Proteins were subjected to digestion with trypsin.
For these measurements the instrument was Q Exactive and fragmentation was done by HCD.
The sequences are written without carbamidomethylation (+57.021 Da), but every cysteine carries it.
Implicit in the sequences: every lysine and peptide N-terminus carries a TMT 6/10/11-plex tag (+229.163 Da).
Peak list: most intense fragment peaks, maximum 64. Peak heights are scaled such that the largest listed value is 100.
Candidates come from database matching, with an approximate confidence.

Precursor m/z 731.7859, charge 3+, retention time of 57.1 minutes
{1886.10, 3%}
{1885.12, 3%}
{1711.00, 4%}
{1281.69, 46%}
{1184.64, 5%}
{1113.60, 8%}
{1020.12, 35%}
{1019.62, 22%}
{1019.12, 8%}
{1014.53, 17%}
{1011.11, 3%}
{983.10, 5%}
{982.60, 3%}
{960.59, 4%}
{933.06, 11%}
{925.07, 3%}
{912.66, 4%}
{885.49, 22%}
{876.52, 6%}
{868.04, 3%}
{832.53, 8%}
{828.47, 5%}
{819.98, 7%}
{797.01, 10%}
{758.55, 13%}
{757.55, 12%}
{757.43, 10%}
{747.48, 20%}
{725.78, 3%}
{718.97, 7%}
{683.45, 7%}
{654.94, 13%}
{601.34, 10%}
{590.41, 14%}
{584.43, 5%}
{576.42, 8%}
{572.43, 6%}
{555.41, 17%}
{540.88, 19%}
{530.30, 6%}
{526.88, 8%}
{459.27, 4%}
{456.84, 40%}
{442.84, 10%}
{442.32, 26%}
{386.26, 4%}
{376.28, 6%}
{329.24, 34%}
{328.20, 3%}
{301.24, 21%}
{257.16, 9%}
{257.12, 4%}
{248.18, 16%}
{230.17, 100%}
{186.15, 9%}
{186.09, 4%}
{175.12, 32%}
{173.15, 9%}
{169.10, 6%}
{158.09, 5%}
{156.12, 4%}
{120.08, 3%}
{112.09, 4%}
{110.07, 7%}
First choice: VLLKPAVEGAGVAAGGAVR (very high)
Modified residues: only the fixed ones | Chemical formula: C93[13C]8H175N25[15N]2O26 | Theoretical neutral mass: 2192.3411 Da | Precursor mass error: -2.4 ppm | Intensity explained: 74% | Cleavages seen: 17 of 18 | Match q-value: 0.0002 | Neutral mass: 2192.336 Da | Stretches of unproven order: none
Labelled peaks:
- 230.17: cleaved tag
- 1281.69: y15
- 456.84: b4 2+
- 329.24: b1
- 175.12: y1
- 442.32: b2
- 885.49: y11
- 301.24: a1
- 747.48: b11 2+
- 540.88: b6 2+
- 1014.53: y12
- 555.41: b3
- 590.41: b7 2+
- 654.94: b8 2+
- 933.06: y18 2+
- 797.01: b12 2+
- 601.34: y7
- 757.43: y9
- 257.16: y2-NH3
- 832.53: b13 2+
- 1113.60: y13
- 819.98: y16 2+
- 718.97: b10 2+
- 683.45: b9 2+
- 169.10: PA internal
- 876.52: y17 2+
- 530.30: y6
- 828.47: y10
- 584.43: LLK internal
- 158.09: y1-NH3
- 1184.64: y14
- 186.09: GAG internal
- 912.66: b4
- 112.09: immonium R-NH3
- 459.27: y5
- 257.12: AAGG internal
- 960.59: b17 2+
- 725.78: prec-H2O 3+
- 328.20: y3-NH3
- 925.07: b16 2+
- 868.04: b14 2+